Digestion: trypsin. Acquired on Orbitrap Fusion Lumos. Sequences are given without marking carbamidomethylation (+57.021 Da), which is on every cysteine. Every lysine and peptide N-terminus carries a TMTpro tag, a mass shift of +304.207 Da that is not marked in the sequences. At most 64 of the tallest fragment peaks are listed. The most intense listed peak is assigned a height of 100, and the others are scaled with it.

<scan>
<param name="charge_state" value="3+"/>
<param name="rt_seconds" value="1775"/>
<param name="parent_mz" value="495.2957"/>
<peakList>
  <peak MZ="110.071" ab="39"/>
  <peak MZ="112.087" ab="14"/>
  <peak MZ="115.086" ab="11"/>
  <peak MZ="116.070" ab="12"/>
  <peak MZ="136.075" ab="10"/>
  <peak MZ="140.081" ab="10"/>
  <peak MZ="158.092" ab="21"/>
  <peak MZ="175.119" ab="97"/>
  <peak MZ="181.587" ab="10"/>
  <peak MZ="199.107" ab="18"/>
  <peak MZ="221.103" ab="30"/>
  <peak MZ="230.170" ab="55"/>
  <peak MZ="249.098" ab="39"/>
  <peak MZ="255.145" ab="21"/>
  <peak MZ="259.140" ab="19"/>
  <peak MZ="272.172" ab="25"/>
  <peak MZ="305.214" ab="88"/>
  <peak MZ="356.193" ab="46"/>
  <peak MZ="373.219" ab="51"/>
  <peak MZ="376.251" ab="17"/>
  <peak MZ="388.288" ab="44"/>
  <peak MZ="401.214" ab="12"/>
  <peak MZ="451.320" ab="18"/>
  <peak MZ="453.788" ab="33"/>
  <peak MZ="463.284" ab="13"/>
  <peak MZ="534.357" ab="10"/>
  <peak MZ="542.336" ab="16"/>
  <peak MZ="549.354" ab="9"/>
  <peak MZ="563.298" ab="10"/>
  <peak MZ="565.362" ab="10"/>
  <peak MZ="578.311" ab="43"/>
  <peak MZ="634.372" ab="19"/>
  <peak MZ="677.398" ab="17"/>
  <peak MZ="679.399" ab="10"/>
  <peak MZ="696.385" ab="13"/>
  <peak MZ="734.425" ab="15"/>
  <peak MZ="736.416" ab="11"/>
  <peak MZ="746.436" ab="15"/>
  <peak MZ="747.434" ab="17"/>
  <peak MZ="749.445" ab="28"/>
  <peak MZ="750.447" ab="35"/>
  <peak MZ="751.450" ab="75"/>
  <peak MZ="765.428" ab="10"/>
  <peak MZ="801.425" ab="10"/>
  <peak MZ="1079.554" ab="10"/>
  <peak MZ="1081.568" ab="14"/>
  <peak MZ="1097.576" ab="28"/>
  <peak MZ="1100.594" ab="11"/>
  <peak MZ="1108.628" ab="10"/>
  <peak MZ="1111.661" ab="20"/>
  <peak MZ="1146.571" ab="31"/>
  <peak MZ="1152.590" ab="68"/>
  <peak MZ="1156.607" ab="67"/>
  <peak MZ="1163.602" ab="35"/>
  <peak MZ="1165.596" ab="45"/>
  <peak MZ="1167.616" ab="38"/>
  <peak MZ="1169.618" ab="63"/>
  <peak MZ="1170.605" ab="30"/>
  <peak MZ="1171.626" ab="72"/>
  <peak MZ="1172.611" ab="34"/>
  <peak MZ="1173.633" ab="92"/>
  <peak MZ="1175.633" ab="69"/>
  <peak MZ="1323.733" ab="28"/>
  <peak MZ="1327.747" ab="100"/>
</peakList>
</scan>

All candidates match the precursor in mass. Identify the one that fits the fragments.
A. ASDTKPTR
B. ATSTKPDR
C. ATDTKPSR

A, i.e. ASDTKPTR.

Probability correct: 99%
Ions assigned: y1+ (175.12); y3+ (373.22); y5++ (453.79); y7+ (1108.63); b1+ (376.25); b2+ (463.28); b3+ (578.31); b5+ (1111.66); y1-NH3+ (158.09); y2-NH3+ (259.14); y3-NH3+ (356.19); Imm-R-NH3 (112.09); tag ion (305.21)